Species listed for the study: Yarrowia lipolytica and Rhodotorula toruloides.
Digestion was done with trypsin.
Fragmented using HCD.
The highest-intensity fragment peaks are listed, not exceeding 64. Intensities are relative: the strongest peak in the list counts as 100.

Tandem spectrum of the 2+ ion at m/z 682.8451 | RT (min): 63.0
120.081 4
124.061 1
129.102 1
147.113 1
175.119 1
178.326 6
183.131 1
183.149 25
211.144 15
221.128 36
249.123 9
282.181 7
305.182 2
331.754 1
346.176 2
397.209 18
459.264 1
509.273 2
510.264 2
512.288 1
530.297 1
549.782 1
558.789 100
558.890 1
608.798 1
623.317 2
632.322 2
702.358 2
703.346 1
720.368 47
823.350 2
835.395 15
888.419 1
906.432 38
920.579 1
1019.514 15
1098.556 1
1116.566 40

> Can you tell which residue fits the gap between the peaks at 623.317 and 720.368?
Observed 97.051, residue mass 97.053, matched to proline (P).

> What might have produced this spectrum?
{"TFPLADPNGFGTK": "99%"}

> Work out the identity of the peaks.
120.08,F immonium
129.10,y1-H2O
147.11,y1
183.15,internal-PL-CO
211.14,internal-PL
221.13,a2
249.12,b2
282.18,internal-PLA
305.18,y3
346.18,b3
397.21,internal-PLAD
459.26,b4
509.27,y5
510.26,y10++
512.29,b5-H2O
530.30,b5
549.78,y11-H2O++
558.79,y11++
623.32,y6
632.32,y12++
702.36,y7-H2O
703.35,y7-NH3
720.37,y7
835.40,y8
888.42,y9-H2O
906.43,y9
1019.51,y10
1098.56,y11-H2O
1116.57,y11

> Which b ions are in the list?
b2, b3, b4 and b5.

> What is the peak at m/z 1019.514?
The peak at m/z 1019.514 is y10: the last 10 residues (LADPNGFGTK), charge 1+.

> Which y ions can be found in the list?
y1, y3, y5, y6, y7, y8, y9, y10, y11 and y12.